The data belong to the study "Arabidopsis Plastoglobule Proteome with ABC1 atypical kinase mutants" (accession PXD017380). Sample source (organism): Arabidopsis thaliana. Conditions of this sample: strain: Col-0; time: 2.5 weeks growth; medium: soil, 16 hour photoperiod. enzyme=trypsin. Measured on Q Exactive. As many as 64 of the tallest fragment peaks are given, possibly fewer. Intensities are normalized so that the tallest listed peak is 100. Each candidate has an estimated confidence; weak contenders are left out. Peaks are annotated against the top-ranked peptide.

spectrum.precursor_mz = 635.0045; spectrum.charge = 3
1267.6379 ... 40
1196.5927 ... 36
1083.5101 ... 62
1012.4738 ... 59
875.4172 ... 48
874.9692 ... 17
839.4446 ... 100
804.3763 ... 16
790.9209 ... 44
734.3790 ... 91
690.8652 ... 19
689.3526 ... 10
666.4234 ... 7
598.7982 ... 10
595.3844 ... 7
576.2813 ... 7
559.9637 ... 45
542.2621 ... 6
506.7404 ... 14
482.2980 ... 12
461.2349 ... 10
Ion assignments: 461.2349 y4 | 482.2980 internal-PLSLA | 506.7404 y9++ | 542.2621 y10++ | 559.9637 y16+++ | 595.3844 internal-PLSLAL | 598.7982 y11++ | 689.3526 y6 | 690.8652 y13++ | 734.3790 y14++ | 790.9209 y15++ | 804.3763 y7 | 839.4446 y16++ | 874.9692 y17++ | 875.4172 y8 | 1012.4738 y9 | 1083.5101 y10 | 1196.5927 y11 | 1267.6379 y12
Assignment: GPAPLSLALAHADIDE(+57.02)AGK (tentative, 45%) or GPAPLSLALAHADIDEAGK(+57.02) (speculative, 20%) or another sequence or form (speculative, 35%)